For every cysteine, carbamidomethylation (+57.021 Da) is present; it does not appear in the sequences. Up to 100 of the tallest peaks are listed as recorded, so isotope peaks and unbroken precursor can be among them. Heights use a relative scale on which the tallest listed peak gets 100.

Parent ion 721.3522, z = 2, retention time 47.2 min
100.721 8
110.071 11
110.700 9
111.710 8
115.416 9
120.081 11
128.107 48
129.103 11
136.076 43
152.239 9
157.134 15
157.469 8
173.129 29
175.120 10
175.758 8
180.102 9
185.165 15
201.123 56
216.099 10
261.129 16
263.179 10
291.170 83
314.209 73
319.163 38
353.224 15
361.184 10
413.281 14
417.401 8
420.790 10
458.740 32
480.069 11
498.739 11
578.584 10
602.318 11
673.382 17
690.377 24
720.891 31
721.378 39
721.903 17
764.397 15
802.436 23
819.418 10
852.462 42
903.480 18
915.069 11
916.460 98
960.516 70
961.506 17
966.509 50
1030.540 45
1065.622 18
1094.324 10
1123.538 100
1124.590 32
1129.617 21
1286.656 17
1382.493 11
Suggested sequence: [Acetyl]-IYYGTEAQIGER
Probability: 0.90
Alternatives: nothing close
Molecular formula: C64H96N16O22
Mass error: +0.9 ppm
Share of listed intensity explained: 24%
Bond coverage: 4 of 11
Species: Homo sapiens
Order not fixed by the main ion series: I1-Y2, Y3-A7, Q8-I9, G10-E11
Peak assignments: 175.12 (y1), 361.18 (y3), 602.32 (y5), 1123.54 (y10), 319.16 (b2), 128.11 (a1), 291.17 (a2), 136.08 (Imm-Y)

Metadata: The analysed material came from Homo sapiens. Digestion protease: trypsin. Tandem mass spectra were obtained by HCD.